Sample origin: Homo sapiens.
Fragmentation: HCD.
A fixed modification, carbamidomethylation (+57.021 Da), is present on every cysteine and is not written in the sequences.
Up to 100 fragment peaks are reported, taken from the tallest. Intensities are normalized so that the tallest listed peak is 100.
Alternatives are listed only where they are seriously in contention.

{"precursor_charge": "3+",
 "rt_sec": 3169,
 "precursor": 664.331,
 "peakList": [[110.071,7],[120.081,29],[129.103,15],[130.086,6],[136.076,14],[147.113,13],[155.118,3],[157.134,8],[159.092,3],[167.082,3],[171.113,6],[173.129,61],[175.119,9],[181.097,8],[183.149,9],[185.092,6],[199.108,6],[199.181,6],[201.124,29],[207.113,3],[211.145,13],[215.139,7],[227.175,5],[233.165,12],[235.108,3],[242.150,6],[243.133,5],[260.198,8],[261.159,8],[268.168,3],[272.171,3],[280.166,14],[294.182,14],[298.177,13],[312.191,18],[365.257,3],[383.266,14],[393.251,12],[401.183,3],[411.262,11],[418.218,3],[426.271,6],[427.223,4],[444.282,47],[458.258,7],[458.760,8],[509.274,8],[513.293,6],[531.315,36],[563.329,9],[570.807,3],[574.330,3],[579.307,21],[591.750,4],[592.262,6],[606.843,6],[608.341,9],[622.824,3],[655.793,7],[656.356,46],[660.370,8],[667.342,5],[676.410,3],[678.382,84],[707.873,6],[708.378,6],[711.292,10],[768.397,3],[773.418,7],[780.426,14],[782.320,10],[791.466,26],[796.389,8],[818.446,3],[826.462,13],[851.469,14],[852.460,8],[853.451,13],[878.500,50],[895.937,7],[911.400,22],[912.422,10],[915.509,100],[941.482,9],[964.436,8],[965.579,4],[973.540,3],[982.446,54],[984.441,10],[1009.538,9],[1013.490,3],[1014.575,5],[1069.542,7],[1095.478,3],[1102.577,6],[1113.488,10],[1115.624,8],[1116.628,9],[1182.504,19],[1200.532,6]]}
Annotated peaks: y1 +K at 147.113, y2 +I at 260.198, y4 +PS at 444.282, y5 +S at 531.315, y6 +F at 678.382, y7 +L at 791.466, y8 +S at 878.500, y9 +M at 1009.538, y16++ at 895.937, b2 +TV at 201.124, b6 at 667.342, b7 +E at 796.389, b9 +DA at 982.446, b10 +M at 1113.488, b11 +S at 1200.532, y1-H2O at 129.103, y1-NH3 at 130.086, y4-H2O at 426.271, y6-H2O at 660.370, b9-H2O at 964.436, b10-H2O at 1095.478, b11-H2O at 1182.504, a2 at 173.129, int(SP-H2O) at 167.082, int(SP) at 185.092, int(FS-CO) at 207.113, int(LF-CO) at 233.165, int(FS) at 235.108, int(LF) at 261.159, int(PSI-H2O) at 280.166, int(PSI) at 298.177, imm. H at 110.071, imm. F at 120.081
Peptide matches: {"TVLSHEEDAMSLFSPSIK": "confident"}
Elemental formula: C87H139N21O30S
Species: Homo sapiens
Stretches of unproven order: T1-V2, L3-E6, D8-A9, P15-S16